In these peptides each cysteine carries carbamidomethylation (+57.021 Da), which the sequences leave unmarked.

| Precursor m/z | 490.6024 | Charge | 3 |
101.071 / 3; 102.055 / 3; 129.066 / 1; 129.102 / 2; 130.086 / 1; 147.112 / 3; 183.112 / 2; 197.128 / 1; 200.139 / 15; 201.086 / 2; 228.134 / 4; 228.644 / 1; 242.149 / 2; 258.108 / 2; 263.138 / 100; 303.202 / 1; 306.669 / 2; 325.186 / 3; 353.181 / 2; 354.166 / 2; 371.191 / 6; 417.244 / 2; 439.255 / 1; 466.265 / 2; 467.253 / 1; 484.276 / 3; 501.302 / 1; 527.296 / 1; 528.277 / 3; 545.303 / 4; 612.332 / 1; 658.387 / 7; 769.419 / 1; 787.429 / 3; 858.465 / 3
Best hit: QELIQAEIQNGVK
Match probability: 0.99
Competing matches: nothing close
Calculated mass: 1468.7886 Da | Explained intensity: 29% | Cleavages seen: 10 of 12 | Order taken from the database: Q1-E2, G11-V12
Peaks accounted for: a1 101.07, imm. E 102.06, y1-H2O 129.10, y1-NH3 130.09, y1 147.11, b2 258.11, y3 303.20, b3-H2O 353.18, b3-NH3 354.17, b3 371.19, y4 417.24, b4-H2O 466.27, b4-NH3 467.25, b4 484.28, y5-NH3 528.28, y5 545.30, b5 612.33, y6 658.39, y7-H2O 769.42, y7 787.43, y8 858.47

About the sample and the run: The origin of the sample is Homo sapiens. The sample: material: colorectal tissue, microdissected cells (FFPE); clinical group: normal mucosa. The protein sample was treated with trypsin for digestion. How were the ions fragmented? By HCD.